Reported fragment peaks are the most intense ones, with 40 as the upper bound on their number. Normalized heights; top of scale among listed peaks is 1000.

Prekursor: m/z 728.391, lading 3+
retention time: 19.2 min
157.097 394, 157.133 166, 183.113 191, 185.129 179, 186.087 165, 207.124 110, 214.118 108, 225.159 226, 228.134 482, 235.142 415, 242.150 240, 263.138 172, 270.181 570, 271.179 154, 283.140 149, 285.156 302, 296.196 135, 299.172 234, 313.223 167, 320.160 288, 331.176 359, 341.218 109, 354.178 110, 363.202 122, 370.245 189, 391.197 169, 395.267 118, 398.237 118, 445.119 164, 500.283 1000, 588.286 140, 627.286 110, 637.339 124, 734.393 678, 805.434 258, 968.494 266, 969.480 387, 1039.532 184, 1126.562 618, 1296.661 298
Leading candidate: GVLAGVYVQGISAYAPHPNAAK
ID confidence: 99%
Molecular formula: C100H155N27O28 | Share of listed intensity explained: 79% | Bonds covered: 12 of 21 | Measured neutral mass: 2182.151 Da | Residues whose order the peaks leave open: G1-V2, V6-Q9, G10-I11, P18-K22
Peak labels:
157.097,b2
157.133,int LA-CO
185.129,int LA
186.087,int QG
228.134,int VQ
235.142,int VY-CO
242.150,int LAG
263.138,int VY
270.181,b3
283.140,int PNA
285.156,int VQG
299.172,int QGI
313.223,a4
320.160,int GVY
341.218,b4
354.178,int PNAA
370.245,a5
391.197,int YVQ
398.237,b5
500.283,y5
588.286,int PHPNAA
637.339,y6
734.393,y7
805.434,y8
968.494,y9
1039.532,y10
1126.562,y11
1296.661,y13

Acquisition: The proteins were cleaved with trypsin. MS instrument: Q Exactive | fragmentation: HCD.